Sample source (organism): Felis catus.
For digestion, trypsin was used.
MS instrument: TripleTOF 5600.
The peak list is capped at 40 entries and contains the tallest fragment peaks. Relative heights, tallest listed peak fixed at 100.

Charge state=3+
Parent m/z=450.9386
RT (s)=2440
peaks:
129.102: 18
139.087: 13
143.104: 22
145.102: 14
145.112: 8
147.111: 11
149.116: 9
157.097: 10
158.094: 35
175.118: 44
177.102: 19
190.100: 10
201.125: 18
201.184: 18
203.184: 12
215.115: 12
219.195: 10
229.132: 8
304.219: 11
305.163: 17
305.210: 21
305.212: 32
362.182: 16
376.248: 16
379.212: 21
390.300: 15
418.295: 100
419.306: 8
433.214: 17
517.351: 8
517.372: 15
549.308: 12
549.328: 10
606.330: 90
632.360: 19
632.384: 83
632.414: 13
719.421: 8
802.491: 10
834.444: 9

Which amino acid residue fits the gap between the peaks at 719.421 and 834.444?
A difference of 115.023 is observed; it matches aspartate (D), residue mass 115.027.

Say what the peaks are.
{"y1": 175.118, "y3": 379.212, "y5": 549.308, "y6": 606.330, "y7": 719.421, "y8": 834.444, "b1": 418.295, "b2": 517.372, "b3": 632.384, "b5": 802.491, "y1-17": 158.094, "y2-17": 305.163, "y3-17": 362.182, "y4-17": 433.214, "a1": 390.300, "internal-GV-28": 129.102, "internal-GV": 157.097, "whole tag": 305.212}

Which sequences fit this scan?
(+304.21)-LVDIGVAGFR [very strong, 99%]

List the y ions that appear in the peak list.
y1, y3, y5, y6, y7 and y8.

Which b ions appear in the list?
b1, b2, b3 and b5.

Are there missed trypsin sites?
The peptide contains none.

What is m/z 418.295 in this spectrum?
Ion: b1. m/z: 418.295. Corresponds to the first residue (L), charge 1+.